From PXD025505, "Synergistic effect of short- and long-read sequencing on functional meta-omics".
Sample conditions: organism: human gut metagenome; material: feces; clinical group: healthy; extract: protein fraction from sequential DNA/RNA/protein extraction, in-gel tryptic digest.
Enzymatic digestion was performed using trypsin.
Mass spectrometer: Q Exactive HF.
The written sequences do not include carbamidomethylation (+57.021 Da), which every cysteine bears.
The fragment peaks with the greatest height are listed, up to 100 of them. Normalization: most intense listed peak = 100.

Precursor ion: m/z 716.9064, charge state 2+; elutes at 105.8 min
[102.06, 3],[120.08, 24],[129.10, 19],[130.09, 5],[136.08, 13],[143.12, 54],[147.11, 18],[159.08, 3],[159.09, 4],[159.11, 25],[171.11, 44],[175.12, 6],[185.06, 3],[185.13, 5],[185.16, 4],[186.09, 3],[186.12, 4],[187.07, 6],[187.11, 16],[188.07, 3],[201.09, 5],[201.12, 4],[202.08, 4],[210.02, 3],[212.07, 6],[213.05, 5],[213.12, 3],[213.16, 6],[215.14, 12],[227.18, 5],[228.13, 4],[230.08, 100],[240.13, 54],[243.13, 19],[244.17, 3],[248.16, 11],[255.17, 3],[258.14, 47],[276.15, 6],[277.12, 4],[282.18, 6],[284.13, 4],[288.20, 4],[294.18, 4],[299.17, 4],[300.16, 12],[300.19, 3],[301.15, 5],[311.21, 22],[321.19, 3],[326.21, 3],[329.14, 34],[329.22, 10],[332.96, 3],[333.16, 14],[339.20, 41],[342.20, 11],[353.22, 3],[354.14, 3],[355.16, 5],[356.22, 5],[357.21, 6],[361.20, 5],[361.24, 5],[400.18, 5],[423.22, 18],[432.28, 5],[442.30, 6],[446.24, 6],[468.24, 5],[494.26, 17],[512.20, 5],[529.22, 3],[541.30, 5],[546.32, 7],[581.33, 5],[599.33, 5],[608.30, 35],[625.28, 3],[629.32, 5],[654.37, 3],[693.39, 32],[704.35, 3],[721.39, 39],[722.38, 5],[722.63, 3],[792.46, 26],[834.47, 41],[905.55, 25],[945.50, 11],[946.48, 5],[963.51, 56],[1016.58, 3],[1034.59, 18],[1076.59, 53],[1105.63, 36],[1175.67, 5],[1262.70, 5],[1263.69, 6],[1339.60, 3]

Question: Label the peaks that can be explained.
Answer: immonium E = 102.06; immonium F = 120.08; y1-H2O = 129.10; y1-NH3 = 130.09; a2 = 143.12; y1 = 147.11; internal-SV-CO = 159.11; b2 = 171.11; internal-VL-CO = 185.16; internal-NA = 186.09; internal-SV = 187.11; internal-LS = 201.12; internal-VL = 213.16; internal-LE-CO = 215.14; internal-LI = 227.18; internal-IN = 228.13; b3-H2O = 240.13; internal-LE = 243.13; b3 = 258.14; y2 = 276.15; internal-FE = 277.12; internal-LSV-H2O = 282.18; internal-INA = 299.17; internal-LSV = 300.19; a4 = 329.22; internal-NAF = 333.16; b4-H2O = 339.20; internal-VLE = 342.20; internal-LEL = 356.22; b4 = 357.21; y6(2+) = 361.20; y3 = 423.22; internal-INAF = 446.24; y4 = 494.26; b6-H2O = 581.33; y5 = 608.30; y6 = 721.39; y7 = 834.47; y8-H2O = 945.50; y8-NH3 = 946.48; y8 = 963.51; y9 = 1076.59; y10 = 1175.67; y11 = 1262.70

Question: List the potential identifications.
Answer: GLSVLELINAFEK
Confidence: high

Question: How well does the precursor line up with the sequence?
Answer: By calculation the m/z is 716.9059, which means an error of +0.6 ppm.

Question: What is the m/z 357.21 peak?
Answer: m/z 357.21 corresponds to b4, i.e. the first 4 residues (GLSV), charge 1+.

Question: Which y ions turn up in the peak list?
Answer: y1, y2, y3, y4, y5, y6, y7, y8, y9, y10 and y11.

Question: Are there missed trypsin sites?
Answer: Zero.